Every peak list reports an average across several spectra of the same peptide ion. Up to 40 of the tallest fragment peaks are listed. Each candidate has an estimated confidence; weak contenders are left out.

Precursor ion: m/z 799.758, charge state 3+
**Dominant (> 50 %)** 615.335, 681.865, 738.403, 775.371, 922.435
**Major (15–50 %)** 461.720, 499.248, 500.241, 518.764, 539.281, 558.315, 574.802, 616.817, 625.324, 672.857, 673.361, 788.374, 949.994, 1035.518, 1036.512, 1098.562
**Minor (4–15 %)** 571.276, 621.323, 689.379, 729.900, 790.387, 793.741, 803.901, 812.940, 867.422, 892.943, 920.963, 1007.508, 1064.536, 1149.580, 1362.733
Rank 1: VGLNDPDRPIATLLFC[+57.0215]GPTGVGK
How sure: 99%
Chemical formula: C106H173N29O32S
Residues whose order the peaks leave open: G2-L3, P6-R8, P9-I10, P18-K23
Fragment annotation: 615.335 is y(7) | 922.435 is y(9) | 775.371 is y(8) | 738.403 is b(14)++ | 681.865 is b(13)++ | 673.361 is b(13)-NH3++ | 672.857 is b(13)-H2O++ | 1036.512 is y(10) M+1 | 1035.518 is y(10) | 625.324 is b(12)++ | 949.994 is y(18)++ | 461.720 is y(9)++ | 574.802 is b(11)++ | 558.315 is y(6) | 539.281 is b(10)++ | 499.248 is b(5) | 616.817 is b(12)-NH3++ | 1064.536 is y(20)++ | 892.943 is y(17)-NH3++ | 1007.508 is y(19)++ | 729.900 is b(14)-NH3++ | 793.741 is precursor-H2O+++ | 1149.580 is y(22)++ | 867.422 is b(8) | 1362.733 is b(13)

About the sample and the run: The biological material was derived from Zea mays. Acquired with CID fragmentation.